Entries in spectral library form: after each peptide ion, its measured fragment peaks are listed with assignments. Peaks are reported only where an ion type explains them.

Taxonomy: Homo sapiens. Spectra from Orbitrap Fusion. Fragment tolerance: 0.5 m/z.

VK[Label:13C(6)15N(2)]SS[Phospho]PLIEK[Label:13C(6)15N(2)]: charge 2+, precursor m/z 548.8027
1. 137.16;999 = y1-H2O
2. 155.06;137 = y1
3. 219.10;27 = b2-NH3
4. 236.14;68 = b2
5. 266.09;106 = y2-H2O
6. 284.15;75 = y2
7. 392.26;31 = b4-H3PO4
8. 397.28;70 = y3
9. 490.25;42 = b4
10. 499.81;86 = precursor-H3PO4++
11. 607.38;155 = y5
12. 608.34;61 = y5 isotope
13. 676.31;40 = y6-H3PO4
14. 677.36;19 = y6-H3PO4 isotope
15. 700.41;21 = b6
16. 763.44;205 = y7-H3PO4
17. 764.40;113 = y7-H3PO4 isotope
18. 861.40;61 = y7
19. 862.38;41 = y7 isotope
Certainty: very high

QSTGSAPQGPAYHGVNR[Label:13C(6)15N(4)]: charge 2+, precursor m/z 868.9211
1. 185.10;143 = y1
2. 198.09;106 = b2-H2O
3. 299.21;162 = y2
4. 455.28;160 = y4
5. 490.88;96 = y9++
6. 514.12;133 = b6-H2O
7. 592.31;250 = y5
8. 603.55;428 = y11++
9. 755.36;169 = y6
10. 756.40;101 = y6 isotope
11. 761.62;108 = y15++
12. 860.26;578 = precursor-H2O++
13. 893.47;129 = b10-H2O
14. 923.51;263 = y8
15. 924.45;132 = y8 isotope
16. 980.48;504 = y9
17. 981.50;203 = y9 isotope
18. 1188.55;129 = y11-NH3
19. 1205.61;999 = y11
20. 1206.61;947 = y11 isotope
21. 1276.59;184 = y12
22. 1420.69;89 = y14 or b15-H2O
23. 1421.68;148 = b15-NH3
Certainty: very high